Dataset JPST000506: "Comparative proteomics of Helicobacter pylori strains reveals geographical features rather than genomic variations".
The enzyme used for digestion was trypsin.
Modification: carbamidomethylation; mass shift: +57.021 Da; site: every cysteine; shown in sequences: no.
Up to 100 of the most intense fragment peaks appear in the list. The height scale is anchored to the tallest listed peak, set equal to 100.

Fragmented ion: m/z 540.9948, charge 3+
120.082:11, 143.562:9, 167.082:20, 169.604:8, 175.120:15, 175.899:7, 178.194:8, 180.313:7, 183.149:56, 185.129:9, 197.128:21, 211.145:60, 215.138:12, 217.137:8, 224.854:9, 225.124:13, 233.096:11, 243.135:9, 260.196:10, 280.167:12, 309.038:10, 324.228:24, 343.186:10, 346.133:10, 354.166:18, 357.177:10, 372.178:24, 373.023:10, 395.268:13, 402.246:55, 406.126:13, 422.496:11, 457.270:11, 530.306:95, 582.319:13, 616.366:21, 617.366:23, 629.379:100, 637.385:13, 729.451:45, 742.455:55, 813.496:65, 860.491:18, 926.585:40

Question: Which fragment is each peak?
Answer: 175.120 is y1; 183.149 is internal-IP-28; 185.129 is internal-IA; 211.145 is internal-IP; 215.138 is a2; 225.124 is b2-18; 243.135 is b2; 324.228 is internal-IPI; 354.166 is b3-18; 372.178 is b3; 395.268 is internal-PIIA; 402.246 is y3; 530.306 is y4; 582.319 is b5; 629.379 is y5; 742.455 is y6; 813.496 is y7; 926.585 is y8

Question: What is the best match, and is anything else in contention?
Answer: ELEIPIIALVQLNR (almost certain)

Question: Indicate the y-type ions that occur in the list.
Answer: y1, y3, y4, y5, y6, y7 and y8.

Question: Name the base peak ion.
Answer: The identity of the m/z 629.379 peak is y5: the last 5 residues (VQLNR), charge 1+.

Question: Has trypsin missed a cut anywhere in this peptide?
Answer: No site was missed.